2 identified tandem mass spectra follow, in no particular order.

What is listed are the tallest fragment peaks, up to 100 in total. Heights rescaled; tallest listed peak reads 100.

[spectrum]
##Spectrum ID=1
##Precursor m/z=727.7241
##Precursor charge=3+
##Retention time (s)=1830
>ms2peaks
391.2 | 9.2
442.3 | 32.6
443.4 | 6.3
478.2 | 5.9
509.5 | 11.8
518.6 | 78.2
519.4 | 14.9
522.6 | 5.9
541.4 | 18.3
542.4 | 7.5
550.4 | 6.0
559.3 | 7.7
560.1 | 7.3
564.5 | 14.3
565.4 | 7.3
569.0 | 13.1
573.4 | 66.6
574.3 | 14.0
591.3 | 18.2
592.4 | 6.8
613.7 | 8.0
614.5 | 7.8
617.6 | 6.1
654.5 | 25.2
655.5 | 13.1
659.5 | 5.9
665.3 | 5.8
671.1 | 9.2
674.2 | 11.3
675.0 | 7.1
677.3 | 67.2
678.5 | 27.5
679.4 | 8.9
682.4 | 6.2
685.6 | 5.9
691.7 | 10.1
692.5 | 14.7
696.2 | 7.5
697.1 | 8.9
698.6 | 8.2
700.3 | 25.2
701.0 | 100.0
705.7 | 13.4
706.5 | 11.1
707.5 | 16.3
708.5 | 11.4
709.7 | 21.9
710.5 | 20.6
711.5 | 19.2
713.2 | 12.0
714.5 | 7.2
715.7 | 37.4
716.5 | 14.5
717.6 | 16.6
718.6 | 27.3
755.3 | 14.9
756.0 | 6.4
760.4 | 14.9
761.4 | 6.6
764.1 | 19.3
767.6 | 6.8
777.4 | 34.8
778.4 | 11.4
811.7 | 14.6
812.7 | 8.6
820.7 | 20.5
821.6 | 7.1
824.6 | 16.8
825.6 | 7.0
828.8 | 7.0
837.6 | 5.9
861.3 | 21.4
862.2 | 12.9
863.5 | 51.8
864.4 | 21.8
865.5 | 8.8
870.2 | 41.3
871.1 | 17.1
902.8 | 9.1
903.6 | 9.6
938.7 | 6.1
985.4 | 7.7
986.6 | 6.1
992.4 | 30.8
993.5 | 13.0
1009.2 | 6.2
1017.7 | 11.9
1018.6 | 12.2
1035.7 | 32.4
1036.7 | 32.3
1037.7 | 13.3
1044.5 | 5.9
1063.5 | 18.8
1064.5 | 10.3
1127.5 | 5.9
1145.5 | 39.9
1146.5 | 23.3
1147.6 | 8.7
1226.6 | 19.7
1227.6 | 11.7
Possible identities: {"AAHNIGFAM[+15.9949]DTPNGLIVPVVK as its M+1 isotope": 0.95}
Formula: C98H158N26O28S
Protein: Dihydrolipoamide acetyltransferase component of pyruvate dehydrogenase complex (LINF_050006700, A0A6L0WHQ2)
Protein positions: 335-355
Species: Leishmania infantum
Fragment assignments: {"y4": 442.3, "y4 iso1": 443.4, "y10^2": 518.6, "y5": 541.4, "y5 iso1": 542.4, "b6 or b11-H2O^2": 564.5, "y11^2": 569.0, "b11^2": 573.4, "y6": 654.5, "y6 iso1": 655.5, "b14^2": 707.5, "b15^2": 764.1, "y7": 767.6, "b16^2": 820.7, "y8": 824.6, "y8 iso1": 825.6, "y16^2": 837.6, "b17^2": 870.2, "y9": 938.7, "b20^2": 1017.7, "y10": 1035.7, "b10": 1044.5, "b11-H2O": 1127.5, "b11": 1145.5, "b11 iso1": 1146.5}

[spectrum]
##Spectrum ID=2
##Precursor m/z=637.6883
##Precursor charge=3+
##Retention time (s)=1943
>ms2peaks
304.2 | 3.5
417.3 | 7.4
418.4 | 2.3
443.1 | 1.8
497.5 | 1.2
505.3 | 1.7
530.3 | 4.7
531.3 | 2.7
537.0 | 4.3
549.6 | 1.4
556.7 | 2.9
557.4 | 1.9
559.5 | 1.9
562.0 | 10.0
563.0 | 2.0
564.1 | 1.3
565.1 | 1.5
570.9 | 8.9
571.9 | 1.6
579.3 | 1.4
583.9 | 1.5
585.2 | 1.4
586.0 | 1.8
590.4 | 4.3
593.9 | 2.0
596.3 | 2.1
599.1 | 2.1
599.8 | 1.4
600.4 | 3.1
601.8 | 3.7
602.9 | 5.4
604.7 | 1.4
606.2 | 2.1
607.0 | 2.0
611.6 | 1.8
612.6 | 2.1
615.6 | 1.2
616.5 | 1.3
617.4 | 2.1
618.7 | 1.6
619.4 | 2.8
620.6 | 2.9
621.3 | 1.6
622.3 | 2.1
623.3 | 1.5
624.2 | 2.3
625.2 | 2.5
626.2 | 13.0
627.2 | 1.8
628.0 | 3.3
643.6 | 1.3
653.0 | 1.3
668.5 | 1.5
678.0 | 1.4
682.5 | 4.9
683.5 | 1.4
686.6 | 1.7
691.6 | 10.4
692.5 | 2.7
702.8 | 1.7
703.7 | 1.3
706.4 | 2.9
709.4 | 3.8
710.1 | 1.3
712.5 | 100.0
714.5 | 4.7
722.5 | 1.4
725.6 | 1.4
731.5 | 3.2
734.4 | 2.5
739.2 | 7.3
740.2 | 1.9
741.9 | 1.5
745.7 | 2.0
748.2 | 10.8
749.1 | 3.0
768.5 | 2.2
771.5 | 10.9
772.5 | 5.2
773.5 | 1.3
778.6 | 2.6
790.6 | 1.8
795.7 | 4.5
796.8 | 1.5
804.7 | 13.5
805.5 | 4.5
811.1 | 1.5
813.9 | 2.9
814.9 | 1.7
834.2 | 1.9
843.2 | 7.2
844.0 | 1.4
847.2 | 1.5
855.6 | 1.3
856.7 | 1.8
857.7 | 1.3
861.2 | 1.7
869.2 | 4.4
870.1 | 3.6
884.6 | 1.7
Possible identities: {"VFHAVGGGTGSGLGALLLER": 0.99}
Formula: C85H139N25O25
Specificity: one end was not made by the enzyme
Fragment assignments: {"y2": 304.2, "y3": 417.3, "y3 iso1": 418.4, "y4": 530.3, "b13-H2O^2": 562.0, "b13^2": 570.9, "b15-H2O^2": 626.2, "b16^2": 691.6, "y6": 714.5, "b17^2": 748.2, "y7": 771.5, "y7 iso1": 772.5, "b18^2": 804.7}

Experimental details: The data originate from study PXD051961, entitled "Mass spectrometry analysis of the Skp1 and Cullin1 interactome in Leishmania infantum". Taxonomy: Leishmania infantum. Promastigote NP-40 lysates (20 mg protein) immunoprecipitated with anti-myc beads, on-bead trypsin digestion, C18 StageTip desalting; EASY-nLC PicoFrit C18 65 min gradient, Orbitrap Velos DDA top20 CID; Proteome Discoverer/Sequest. Sample details: material: promastigote cells; genotype: parental Cas9 T7 (untagged control); treatment: anti-myc pull-down, no bait (control); extract: anti-myc immunoprecipitate, on-bead tryptic digest. Protease: trypsin. Instrument used: LTQ Orbitrap Velos. Fragmentation used: CID. The fragment scans are low resolution (about ±0.5 m/z).